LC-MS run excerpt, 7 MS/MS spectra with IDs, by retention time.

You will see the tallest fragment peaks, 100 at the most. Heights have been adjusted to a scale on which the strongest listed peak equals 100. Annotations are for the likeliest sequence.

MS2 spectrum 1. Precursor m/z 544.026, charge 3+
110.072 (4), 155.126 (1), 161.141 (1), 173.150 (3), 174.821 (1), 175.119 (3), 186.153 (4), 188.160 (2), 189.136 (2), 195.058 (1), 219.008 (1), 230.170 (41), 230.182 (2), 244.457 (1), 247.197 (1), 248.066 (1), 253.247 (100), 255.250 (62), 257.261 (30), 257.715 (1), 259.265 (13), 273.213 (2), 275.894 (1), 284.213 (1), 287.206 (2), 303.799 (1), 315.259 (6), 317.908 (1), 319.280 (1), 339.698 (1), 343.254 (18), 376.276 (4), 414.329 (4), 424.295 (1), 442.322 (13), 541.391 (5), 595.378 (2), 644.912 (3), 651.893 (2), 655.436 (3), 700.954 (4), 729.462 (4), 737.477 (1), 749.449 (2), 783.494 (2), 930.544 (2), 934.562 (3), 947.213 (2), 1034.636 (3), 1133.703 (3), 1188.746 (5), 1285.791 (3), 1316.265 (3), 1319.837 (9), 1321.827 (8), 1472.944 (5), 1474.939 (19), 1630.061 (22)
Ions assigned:
* 376.276 = y1
* 424.295 = y3(2+)
* 1188.746 = y6
* 343.254 = b1
* 442.322 = b2
* 541.391 = b3
* 655.436 = b4
* 783.494 = b5
* 315.259 = a1
* 414.329 = a2
* 1630.061 = parent
* 230.170 = tag ion
Top candidate: (+229.16)-LVVNQNK(+229.16)K(+229.16)
ID confidence: high, 90%

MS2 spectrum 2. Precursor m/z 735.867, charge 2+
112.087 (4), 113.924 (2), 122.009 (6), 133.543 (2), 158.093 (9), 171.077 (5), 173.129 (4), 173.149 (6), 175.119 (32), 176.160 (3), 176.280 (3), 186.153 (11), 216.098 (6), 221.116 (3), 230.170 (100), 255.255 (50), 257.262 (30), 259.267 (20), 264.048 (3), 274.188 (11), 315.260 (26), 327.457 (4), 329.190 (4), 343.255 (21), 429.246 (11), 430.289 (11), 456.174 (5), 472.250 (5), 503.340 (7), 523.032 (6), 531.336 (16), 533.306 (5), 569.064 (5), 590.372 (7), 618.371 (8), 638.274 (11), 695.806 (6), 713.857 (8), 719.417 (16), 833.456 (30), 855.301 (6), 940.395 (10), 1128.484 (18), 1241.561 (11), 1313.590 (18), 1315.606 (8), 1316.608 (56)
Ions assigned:
* 175.119 = y1
* 274.188 = y2
* 638.274 = y5
* 940.395 = y8
* 1128.484 = y10
* 343.255 = b1
* 430.289 = b2
* 531.336 = b3
* 618.371 = b4
* 719.417 = b5
* 833.456 = b6
* 158.093 = y1-NH3
* 472.250 = y4-NH3
* 315.260 = a1
* 503.340 = a3
* 590.372 = a4
* 112.087 = immonium R-NH3
* 230.170 = tag ion
Top candidate: [+229.1629]-ISTSTNC[+45.9877]NTVR
ID confidence: high, 90%

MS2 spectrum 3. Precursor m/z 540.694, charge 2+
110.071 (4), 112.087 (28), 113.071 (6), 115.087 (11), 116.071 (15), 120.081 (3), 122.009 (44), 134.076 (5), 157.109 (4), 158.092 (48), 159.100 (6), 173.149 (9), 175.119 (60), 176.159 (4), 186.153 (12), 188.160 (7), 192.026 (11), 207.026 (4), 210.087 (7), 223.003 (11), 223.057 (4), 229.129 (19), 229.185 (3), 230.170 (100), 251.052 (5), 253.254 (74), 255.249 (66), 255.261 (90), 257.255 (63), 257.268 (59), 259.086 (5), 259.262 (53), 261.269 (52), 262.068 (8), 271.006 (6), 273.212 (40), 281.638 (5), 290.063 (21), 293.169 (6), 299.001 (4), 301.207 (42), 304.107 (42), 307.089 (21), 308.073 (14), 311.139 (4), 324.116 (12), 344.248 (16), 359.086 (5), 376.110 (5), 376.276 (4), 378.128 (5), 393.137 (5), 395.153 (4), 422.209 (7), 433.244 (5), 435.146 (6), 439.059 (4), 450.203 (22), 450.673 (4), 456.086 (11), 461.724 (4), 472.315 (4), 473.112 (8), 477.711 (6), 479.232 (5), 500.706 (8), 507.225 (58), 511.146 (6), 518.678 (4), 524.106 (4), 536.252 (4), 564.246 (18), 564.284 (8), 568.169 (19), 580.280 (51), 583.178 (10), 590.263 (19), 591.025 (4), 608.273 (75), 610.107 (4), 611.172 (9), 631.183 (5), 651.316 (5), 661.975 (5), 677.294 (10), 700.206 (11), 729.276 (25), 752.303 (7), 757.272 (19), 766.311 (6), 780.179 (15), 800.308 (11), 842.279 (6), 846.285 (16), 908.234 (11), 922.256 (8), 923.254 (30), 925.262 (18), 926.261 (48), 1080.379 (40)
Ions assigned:
* 175.119 = y1
* 324.116 = y2
* 473.112 = y3
* 631.183 = y5
* 780.179 = y6
* 301.207 = b1
* 450.203 = b2
* 507.225 = b3
* 608.273 = b4
* 757.272 = b5
* 157.109 = y1-H2O
* 158.092 = y1-NH3
* 307.089 = y2-NH3
* 456.086 = y3-NH3
* 590.263 = b4-H2O
* 273.212 = a1
* 422.209 = a2
* 479.232 = a3
* 580.280 = a4
* 729.276 = a5
* 1080.379 = parent
* 290.063 = internal C[+45.9877]GT-H2O
* 308.073 = internal C[+45.9877]GT
* 112.087 = immonium R-NH3
* 230.170 = tag ion
Top candidate: [+229.1629]-AC[+45.9877]GTC[+45.9877]C[+45.9877]R
ID confidence: high, 90%

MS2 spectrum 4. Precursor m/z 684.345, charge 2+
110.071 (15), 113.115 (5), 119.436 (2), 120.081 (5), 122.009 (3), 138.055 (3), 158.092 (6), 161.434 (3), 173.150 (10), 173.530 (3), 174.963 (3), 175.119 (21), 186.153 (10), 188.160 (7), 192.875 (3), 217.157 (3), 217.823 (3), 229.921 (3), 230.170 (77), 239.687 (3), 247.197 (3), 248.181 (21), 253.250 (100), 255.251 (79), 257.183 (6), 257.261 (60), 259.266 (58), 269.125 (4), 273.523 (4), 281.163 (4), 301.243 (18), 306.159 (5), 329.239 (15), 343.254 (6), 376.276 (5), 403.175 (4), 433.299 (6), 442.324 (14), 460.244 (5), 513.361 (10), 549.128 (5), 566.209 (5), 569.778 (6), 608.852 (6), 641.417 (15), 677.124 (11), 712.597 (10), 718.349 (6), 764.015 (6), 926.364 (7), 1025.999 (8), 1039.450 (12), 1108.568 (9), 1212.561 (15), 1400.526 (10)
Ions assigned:
* 175.119 = y1
* 306.159 = y2
* 926.364 = y8
* 1039.450 = y9
* 329.239 = b1
* 442.324 = b2
* 513.361 = b3
* 641.417 = b4
* 158.092 = y1-NH3
* 403.175 = y3-NH3
* 301.243 = a1
* 230.170 = tag ion
Top candidate: [+229.1629]-VLAQSAC[+45.9877]NMR
ID confidence: high, 90%

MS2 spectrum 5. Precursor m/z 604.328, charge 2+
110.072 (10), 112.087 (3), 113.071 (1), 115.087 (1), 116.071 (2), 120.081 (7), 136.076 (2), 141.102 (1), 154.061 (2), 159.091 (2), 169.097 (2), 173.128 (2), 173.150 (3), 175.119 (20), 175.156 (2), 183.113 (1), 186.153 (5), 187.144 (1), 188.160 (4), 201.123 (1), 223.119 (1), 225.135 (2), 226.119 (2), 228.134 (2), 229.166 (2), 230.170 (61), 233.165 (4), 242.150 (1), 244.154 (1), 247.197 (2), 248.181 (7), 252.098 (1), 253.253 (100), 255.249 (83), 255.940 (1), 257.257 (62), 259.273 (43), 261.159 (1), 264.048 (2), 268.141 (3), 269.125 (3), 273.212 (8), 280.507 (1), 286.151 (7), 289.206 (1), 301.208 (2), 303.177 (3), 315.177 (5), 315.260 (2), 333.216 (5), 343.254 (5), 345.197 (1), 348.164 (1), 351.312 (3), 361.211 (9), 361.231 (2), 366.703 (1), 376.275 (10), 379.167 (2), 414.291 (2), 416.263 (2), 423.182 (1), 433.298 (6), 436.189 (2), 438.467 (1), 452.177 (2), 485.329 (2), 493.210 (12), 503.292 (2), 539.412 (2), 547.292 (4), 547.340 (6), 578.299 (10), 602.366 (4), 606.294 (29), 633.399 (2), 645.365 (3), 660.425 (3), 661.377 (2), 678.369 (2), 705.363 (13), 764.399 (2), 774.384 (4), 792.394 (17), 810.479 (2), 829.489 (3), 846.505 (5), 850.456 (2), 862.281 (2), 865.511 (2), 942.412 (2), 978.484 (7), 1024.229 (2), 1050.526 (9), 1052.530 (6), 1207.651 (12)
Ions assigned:
* 175.119 = y1
* 303.177 = y2
* 416.263 = y3
* 503.292 = y4
* 602.366 = y5
* 829.489 = y8
* 379.167 = b1
* 436.189 = b2
* 493.210 = b3
* 606.294 = b4
* 705.363 = b5
* 792.394 = b6
* 286.151 = y2-NH3
* 774.384 = b6-H2O
* 578.299 = a4
* 764.399 = a6
* 1207.651 = parent
* 112.087 = immonium R-NH3
* 230.170 = tag ion
Top candidate: [+229.1629]-C[+45.9877]GGLVSIQR
ID confidence: high, 90%

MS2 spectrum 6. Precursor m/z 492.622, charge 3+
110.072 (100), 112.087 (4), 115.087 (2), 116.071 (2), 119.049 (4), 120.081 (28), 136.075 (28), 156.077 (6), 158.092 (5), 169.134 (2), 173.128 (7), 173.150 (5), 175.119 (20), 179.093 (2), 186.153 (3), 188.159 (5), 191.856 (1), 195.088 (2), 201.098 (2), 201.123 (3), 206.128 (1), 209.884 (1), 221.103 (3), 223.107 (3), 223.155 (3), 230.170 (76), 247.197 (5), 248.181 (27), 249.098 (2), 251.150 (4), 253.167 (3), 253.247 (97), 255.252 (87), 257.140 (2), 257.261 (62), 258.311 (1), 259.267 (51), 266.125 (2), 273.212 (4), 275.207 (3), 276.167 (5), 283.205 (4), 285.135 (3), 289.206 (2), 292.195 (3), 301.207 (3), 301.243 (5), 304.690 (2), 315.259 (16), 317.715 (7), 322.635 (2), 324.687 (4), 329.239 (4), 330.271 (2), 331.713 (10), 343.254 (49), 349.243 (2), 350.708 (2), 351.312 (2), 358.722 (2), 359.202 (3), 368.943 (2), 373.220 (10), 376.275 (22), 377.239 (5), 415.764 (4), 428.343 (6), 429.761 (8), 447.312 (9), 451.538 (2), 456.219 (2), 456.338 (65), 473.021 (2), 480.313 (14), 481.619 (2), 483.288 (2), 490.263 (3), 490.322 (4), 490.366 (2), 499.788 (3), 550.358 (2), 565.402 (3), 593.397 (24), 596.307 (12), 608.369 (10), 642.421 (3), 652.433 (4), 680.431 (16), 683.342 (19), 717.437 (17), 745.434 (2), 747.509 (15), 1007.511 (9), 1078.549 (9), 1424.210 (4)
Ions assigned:
* 376.275 = y1
* 447.312 = y2
* 596.307 = y3
* 683.342 = y4
* 343.254 = b1
* 456.338 = b2
* 593.397 = b3
* 680.431 = b4
* 331.713 = b4-H2O(2+)
* 315.259 = a1
* 428.343 = a2
* 565.402 = a3
* 652.433 = a4
* 110.072 = immonium H
* 230.170 = tag ion
Top candidate: [+229.1629]-LLHSLSC[+45.9877]AK[+229.1629]
ID confidence: high, 90%

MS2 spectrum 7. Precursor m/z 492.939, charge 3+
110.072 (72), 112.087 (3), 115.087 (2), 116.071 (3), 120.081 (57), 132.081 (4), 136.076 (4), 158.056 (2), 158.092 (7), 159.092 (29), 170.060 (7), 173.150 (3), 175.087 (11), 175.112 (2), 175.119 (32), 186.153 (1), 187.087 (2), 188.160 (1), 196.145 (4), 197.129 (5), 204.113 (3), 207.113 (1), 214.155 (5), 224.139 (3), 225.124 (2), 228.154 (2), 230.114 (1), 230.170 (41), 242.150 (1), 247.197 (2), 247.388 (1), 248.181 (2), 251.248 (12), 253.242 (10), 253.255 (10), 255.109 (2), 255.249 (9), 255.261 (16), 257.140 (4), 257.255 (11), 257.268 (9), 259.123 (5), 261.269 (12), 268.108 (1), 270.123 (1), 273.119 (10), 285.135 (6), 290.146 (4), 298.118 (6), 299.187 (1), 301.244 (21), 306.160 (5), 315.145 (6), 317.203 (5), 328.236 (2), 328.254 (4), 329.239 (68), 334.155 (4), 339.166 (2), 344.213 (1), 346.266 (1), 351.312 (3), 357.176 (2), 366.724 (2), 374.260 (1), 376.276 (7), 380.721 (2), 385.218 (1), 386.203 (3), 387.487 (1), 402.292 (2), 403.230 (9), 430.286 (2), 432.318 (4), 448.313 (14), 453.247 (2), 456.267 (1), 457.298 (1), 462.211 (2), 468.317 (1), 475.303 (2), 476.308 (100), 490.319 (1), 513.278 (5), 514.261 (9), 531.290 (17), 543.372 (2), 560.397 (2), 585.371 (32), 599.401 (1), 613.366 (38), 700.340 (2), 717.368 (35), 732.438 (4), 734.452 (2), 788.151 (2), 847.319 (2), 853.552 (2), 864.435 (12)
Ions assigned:
* 175.119 = y1
* 290.146 = y2
* 403.230 = y3
* 531.290 = y4
* 717.368 = y5
* 864.435 = y6
* 329.239 = b1
* 476.308 = b2
* 613.366 = b3
* 380.721 = b4(2+)
* 158.092 = y1-NH3
* 273.119 = y2-NH3
* 385.218 = y3-H2O
* 386.203 = y3-NH3
* 513.278 = y4-H2O
* 514.261 = y4-NH3
* 257.140 = y4-H2O(2+)
* 700.340 = y5-NH3
* 301.244 = a1
* 448.313 = a2
* 585.371 = a3
* 214.155 = internal QI-CO
* 242.150 = internal QI
* 285.135 = internal FH
* 306.160 = internal FW-CO
* 315.145 = internal WQ
* 334.155 = internal FW
* 357.176 = internal QID
* 462.211 = internal FWQ
* 110.072 = immonium H
* 112.087 = immonium R-NH3
* 120.081 = immonium F
* 159.092 = immonium W
* 230.170 = tag ion
Top candidate: (+229.16)-VFHFWQIDR
ID confidence: very high, 99%

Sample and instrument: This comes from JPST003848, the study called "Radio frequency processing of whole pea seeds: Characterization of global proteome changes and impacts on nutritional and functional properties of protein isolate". The sample comes from Lathyrus oleraceus subsp. oleraceus. Protein isolate from pea seeds, TMT labelling, fractionation into 8 fractions per plex, LC-MS/MS on Q Exactive. Protease: trypsin. The measurements were made on Q Exactive.